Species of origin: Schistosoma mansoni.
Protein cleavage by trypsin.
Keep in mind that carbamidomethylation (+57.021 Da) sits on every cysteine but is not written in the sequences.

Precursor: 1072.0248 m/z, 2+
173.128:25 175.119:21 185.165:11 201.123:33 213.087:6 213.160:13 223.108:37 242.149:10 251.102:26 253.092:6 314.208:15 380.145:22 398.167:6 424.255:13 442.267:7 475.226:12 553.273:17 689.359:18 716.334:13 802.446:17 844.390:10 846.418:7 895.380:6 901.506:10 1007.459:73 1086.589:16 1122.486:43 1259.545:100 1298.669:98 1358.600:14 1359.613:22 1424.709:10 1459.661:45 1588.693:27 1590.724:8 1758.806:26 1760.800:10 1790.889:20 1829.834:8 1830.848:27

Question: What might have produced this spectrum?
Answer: SLLAGLETVHDYQYSYQR, 0.99

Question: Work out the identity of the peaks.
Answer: 173.128 is a2, 175.119 is y1, 201.123 is b2, 223.108 is internal YS-CO, 242.149 is internal LAG, 251.102 is internal YS, 253.092 is internal HD, 314.208 is b3, 424.255 is b5-H2O, 442.267 is b5, 553.273 is y4, 716.334 is y5, 844.390 is y6, 1007.459 is y7, 1122.486 is y8, 1259.545 is y9, 1358.600 is y10, 1359.613 is y10 isotope, 1459.661 is y11, 1588.693 is y12, 1758.806 is y14, 1829.834 is y15

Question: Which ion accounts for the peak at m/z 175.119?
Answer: The ion y1 gives the peak at m/z 175.119; it corresponds to the last residue (R), charge 1+.

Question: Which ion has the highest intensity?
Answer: m/z: 1259.545 | Ion: y9 | Description: the last 9 residues (HDYQYSYQR), charge 1+

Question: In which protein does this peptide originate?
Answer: Eukaryotic translation initiation factor 3 subunit H (A0A3Q0KV84), residues 260 to 277.

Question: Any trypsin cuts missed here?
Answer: Missed cleavages: none.